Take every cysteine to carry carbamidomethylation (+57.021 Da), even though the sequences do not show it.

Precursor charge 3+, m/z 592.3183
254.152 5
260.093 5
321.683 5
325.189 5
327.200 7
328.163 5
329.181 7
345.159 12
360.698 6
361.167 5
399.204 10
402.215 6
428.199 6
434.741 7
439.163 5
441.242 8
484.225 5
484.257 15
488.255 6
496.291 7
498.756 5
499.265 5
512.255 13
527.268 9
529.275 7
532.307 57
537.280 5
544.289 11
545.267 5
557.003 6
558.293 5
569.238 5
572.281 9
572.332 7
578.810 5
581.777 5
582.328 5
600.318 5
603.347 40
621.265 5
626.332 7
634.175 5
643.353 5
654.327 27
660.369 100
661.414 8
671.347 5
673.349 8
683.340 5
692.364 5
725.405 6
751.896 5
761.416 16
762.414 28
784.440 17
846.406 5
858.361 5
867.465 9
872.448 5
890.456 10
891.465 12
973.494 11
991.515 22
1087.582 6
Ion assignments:
- 532.307: y6
- 603.347: y7
- 660.369: y8
- 761.416: y9
- 890.456: y10
- 991.515: y11
- 327.200: b4
- 441.242: b5
- 572.281: b6
- 671.347: b7
- 784.440: b8
- 643.353: y8-NH3
- 321.683: y8-H2O 2+
- 872.448: y10-H2O
- 973.494: y11-H2O
- 1087.582: y12-NH3
- 544.289: y12-NH3 2+
- 654.327: b7-NH3
- 867.465: b9-H2O
- 329.181: internal SAVA
- 345.159: internal NMV
Top hit: AAALNMVITETGAGSAVAK (very high, 99%)
Formula: C75H131N21O26S
Calculated mass: 1773.9295 Da
Intensity explained: 57%
Backbone bonds with an ion: 10 of 18
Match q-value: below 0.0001
Measured neutral mass: 1773.933 Da
Residues the ladder does not order: A1-L4, G14-K19

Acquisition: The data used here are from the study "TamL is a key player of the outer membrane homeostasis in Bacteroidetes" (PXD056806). The biological material was derived from Flavobacterium johnsoniae. The sample: medium: CYE medium. Digested with trypsin. Spectra were acquired on timsTOF Pro.